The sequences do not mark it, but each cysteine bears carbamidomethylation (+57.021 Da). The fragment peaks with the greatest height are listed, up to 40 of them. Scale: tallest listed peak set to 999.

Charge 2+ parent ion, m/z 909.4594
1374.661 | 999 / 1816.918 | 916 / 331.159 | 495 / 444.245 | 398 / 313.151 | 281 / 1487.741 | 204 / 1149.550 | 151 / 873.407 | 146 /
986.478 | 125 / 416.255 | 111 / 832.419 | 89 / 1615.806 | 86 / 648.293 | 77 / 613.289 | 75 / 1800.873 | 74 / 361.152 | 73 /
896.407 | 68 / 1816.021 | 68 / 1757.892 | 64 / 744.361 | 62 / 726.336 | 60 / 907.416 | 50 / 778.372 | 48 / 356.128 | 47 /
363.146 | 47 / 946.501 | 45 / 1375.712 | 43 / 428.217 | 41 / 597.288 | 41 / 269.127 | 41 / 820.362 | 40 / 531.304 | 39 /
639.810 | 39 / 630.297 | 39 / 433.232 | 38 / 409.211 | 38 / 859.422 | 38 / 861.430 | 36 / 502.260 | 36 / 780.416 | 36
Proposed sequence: TTQIPQYLFEEGYTK
Estimated probability: 99%
Elemental formula: C84H124N18O27
Calculated mass: 1816.8883 Da
Error: +8.8 ppm
Bonds covered: 8 of 14
Residues whose order the peaks leave open: P5-Q6, E11-K15
Assignments: 313.151 b3-H2O+, 331.159 b3+, 444.245 b4+, 597.288 y5+, 630.297 y10-H2O++, 726.336 y6+, 744.361 y12++, 778.372 internal PQYLFE, 832.419 b7+, 873.407 y7+, 986.478 y8+, 1149.550 y9+, 1374.661 y11+, 1487.741 y12+, 1615.806 y13+

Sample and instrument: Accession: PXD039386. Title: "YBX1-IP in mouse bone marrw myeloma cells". The sample derives from Mus musculus. The sample: material: bone marrow myeloma cells; treatment: immunoprecipitation with anti-YBX1 antibody; extract: YBX1 immunoprecipitate, in-gel trypsin digest. Proteins were cut into peptides with trypsin. Instrument = Q Exactive HF; fragmentation = CID.